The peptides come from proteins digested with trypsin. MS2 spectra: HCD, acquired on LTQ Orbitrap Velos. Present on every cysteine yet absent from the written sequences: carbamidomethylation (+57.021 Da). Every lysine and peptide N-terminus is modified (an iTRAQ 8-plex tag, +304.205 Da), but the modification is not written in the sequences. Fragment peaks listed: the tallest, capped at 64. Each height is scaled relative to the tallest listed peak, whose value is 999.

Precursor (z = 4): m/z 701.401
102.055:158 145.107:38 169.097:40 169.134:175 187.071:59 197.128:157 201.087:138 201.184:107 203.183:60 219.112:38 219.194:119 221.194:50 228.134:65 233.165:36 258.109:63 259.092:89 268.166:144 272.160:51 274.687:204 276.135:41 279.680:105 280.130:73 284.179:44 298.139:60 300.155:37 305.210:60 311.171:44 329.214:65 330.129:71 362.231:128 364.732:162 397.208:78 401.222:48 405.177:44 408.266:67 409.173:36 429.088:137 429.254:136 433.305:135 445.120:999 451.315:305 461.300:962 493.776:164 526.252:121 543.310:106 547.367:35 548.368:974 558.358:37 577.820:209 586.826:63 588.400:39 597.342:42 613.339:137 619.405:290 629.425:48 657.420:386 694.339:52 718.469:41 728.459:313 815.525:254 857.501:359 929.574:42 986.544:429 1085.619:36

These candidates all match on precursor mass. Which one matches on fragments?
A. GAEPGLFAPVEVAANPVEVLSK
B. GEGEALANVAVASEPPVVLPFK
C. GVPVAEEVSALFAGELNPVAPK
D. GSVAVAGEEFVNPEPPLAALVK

Choice C (GVPVAEEVSALFAGELNPVAPK).

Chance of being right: 0.99
Peak annotations:
451.32  y1
548.37  y2
274.69  y2^2
619.41  y3
718.47  y4
815.53  y5
408.27  y5^2
929.57  y6
362.23  b1
461.30  b2
558.36  b3
657.42  b4
728.46  b5
857.50  b6
986.54  b7
1085.62  b8
433.31  a2
629.43  a4
169.10  AP internal
169.13  VP-28 internal
187.07  GE internal
197.13  VP internal
201.09  AE internal
219.11  FA internal
228.13  LN internal
258.11  AGE internal
259.09  EE internal
268.17  PVA internal
272.16  SAL internal
276.14  FAG internal
300.16  VAE internal
311.17  NPV internal
330.13  AEE internal
397.21  PVAE internal
405.18  FAGE internal
526.25  PVAEE internal
102.06  Imm-E
305.21  cleaved tag